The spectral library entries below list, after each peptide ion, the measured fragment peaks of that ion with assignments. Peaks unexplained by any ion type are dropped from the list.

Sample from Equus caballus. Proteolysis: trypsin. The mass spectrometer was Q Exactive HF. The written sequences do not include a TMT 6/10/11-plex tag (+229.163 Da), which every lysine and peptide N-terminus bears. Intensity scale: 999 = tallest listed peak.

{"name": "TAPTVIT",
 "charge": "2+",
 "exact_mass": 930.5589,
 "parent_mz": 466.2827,
 "peaks": [[120.07, 128, "y1"], [171.11, 22, "int PT-CO"], [181.10, 31, "int PT-H2O"], [199.11, 16, "int PT"], [201.12, 17, "int TV"], [215.14, 70, "y2-H2O"], [230.17, 227, "intact tag"], [233.15, 84, "y2"], [303.22, 73, "a1"], [331.22, 328, "b1"], [374.26, 132, "a2"], [384.24, 56, "b2-H2O"], [402.25, 751, "b2"], [499.31, 75, "b3"], [572.36, 269, "a4"], [582.34, 609, "b4-H2O"], [600.36, 999, "b4"], [671.43, 477, "a5"], [681.41, 89, "b5-H2O"], [699.42, 221, "b5"]]}
Posterior probability: 0.99

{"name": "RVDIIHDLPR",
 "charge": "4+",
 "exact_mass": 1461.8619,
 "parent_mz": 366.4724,
 "peaks": [[110.07, 699, "Imm-H"], [112.09, 23, "Imm-R-NH3"], [158.09, 44, "y1-NH3"], [175.12, 215, "y1"], [193.64, 27, "b1 2+"], [223.16, 12, "int IH-CO"], [230.17, 85, "intact tag"], [251.15, 20, "int IH"], [253.09, 34, "int HD"], [254.16, 16, "y2-H2O"], [255.14, 119, "y2-NH3"], [272.17, 186, "y2"], [300.69, 999, "b3 2+"], [319.17, 27, "y5 2+"], [321.87, 13, "b6 3+"], [357.23, 132, "b4 2+"], [360.21, 17, "b7 3+"], [385.26, 154, "y3"], [413.77, 124, "b5 2+"], [482.30, 14, "b6 2+"], [500.28, 101, "y4"], [539.81, 20, "b7 2+"], [583.34, 49, "b3-NH3"], [600.37, 101, "b3"], [637.34, 21, "y5"], [696.42, 15, "b4-NH3"], [713.45, 52, "b4"], [798.54, 13, "a5"], [826.53, 17, "b5"]]}
Posterior probability: 0.99

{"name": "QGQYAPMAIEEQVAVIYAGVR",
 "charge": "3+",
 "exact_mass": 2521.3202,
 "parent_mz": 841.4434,
 "peaks": [[136.08, 169, "Imm-Y"], [157.13, 87, "int AI-CO"], [158.09, 65, "y1-NH3"], [171.11, 43, "int VA"], [175.12, 205, "y1"], [185.13, 55, "int AI"], [201.11, 113, "int PM-CO"], [215.14, 39, "int IE-CO"], [228.13, 35, "int QV"], [229.10, 207, "int PM"], [230.17, 162, "intact tag"], [240.10, 142, "int EQ-H2O"], [241.08, 180, "int EE-H2O"], [243.13, 71, "int IE"], [258.11, 90, "int EQ"], [259.09, 58, "int EE"], [284.20, 52, "int AVI"], [292.13, 39, "int QY"], [300.14, 327, "int APM"], [314.18, 52, "y3-NH3"], [331.21, 90, "y3"], [358.23, 70, "b1"], [369.14, 80, "int EEQ-H2O"], [372.18, 36, "int IEE"], [385.22, 58, "y4-NH3"], [387.15, 48, "int EEQ"], [402.25, 97, "y4"], [413.22, 33, "int PMAI"], [415.25, 37, "b2"], [515.31, 57, "a3"], [542.27, 49, "int PMAIE"], [543.31, 307, "b3"], [548.28, 41, "y5-NH3"], [565.31, 189, "y5"], [678.39, 231, "y6"], [706.37, 487, "b4"], [749.41, 106, "a5"], [777.41, 999, "b5"], [777.46, 202, "y7"], [848.50, 469, "y8"], [947.57, 189, "y9"], [977.51, 48, "a7"], [1005.50, 191, "b7"], [1048.55, 43, "a8"], [1058.60, 34, "y10-NH3"], [1075.62, 92, "y10"], [1076.54, 275, "b8"], [1189.62, 78, "b9"], [1204.67, 77, "y11"], [1333.71, 66, "y12"]]}
Posterior probability: 0.99